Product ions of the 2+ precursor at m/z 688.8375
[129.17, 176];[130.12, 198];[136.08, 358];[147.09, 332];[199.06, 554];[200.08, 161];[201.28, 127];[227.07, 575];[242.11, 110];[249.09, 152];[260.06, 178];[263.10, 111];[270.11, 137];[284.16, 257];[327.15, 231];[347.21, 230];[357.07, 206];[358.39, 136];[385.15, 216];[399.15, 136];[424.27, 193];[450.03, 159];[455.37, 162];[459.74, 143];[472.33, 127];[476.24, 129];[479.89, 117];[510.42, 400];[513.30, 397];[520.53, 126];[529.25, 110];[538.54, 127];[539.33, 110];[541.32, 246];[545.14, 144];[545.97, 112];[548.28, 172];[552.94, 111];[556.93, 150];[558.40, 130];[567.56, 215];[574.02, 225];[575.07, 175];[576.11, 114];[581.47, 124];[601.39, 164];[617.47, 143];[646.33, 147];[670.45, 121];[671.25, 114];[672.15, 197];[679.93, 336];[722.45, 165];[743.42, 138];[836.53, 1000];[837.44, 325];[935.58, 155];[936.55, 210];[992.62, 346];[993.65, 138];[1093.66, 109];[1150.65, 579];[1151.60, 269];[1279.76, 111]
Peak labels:
- y1-18, 129.17
- y1-17, 130.12
- Y immonium, 136.08
- y1, 147.09
- a2, 199.06
- b2, 227.07
- y2, 260.06
- b3, 284.16
- y3, 347.21
- a4, 357.07
- b4, 385.15
- b5-18, 424.27
- y4, 510.42
- a6, 513.30
- b6, 541.32
- precursor-18^2, 679.93
- y6, 722.45
- y8, 836.53
- y8+i, 837.44
- y9, 935.58
- y10, 992.62
- y10+i, 993.65
- y11, 1093.66
- y12, 1150.65
- y12+i, 1151.60
- y13, 1279.76
Possible sequences:
1. PEGTGVGGPDYSIK, 99%
Modified residues: none; Molecular formula: C60H93N15O22; Precursor error: -1.1 ppm; Share of listed intensity explained: 59%; Backbone bonds with an ion: 11 of 13; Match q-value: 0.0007; Protein: Peptidyl-prolyl cis-trans isomerase (Ccel_1402, B8I1F8); Precursor neutral mass: 1375.660 Da; Termini: one end was not made by the enzyme; Residues the ladder does not order: P9-D10

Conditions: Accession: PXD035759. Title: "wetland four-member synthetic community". Sample conditions: organism: Ruminiclostridium cellulolyticum + Desulfovibrio vulgaris + Methanospirillum hungatei + Methanosaeta concilii; strain: H10 + Hildenborough + JF-1 + GP6; material: cells (quad-culture cell pellet); medium: modified VM medium with 10 g/L cellulose. Peptides were produced with trypsin as the protease. Spectra from LTQ Orbitrap Elite, fragmentation method HCD. Fragments were measured at unit resolution, so match them within 0.5 m/z.